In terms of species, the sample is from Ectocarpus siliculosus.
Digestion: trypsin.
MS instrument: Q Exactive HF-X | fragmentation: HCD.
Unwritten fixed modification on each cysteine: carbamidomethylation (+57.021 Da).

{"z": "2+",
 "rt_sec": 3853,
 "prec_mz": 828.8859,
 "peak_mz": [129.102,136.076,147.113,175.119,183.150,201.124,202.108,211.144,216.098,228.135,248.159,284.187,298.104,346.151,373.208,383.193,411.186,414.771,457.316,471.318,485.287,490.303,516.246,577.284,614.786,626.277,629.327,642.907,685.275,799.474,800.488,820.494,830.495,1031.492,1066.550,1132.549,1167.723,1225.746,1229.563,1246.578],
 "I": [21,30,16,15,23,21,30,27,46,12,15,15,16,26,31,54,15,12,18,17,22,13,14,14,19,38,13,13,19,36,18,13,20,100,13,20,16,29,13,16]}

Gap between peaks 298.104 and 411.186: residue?
Peak-to-peak difference 113.082; matches leucine or isoleucine (L/I), residue mass 113.084.

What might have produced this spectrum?
[-17.0265]-QADINTPEEVDDVTK - 0.99

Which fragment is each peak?
129.102 is y1-H2O, 147.113 is y1, 248.159 is y2, 298.104 is b3, 383.193 is a4, 411.186 is b4, 516.246 is y9++, 577.284 is y5, 614.786 is y11-H2O++, 626.277 is b6, 1031.492 is y9, 1132.549 is y10, 1229.563 is y11-NH3, 1246.578 is y11

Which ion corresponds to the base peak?
m/z: 1031.492 | Ion: y9 | Description: the last 9 residues (PEEVDDVTK), charge 1+

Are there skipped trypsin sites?
Zero.

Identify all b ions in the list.
b3, b4 and b6.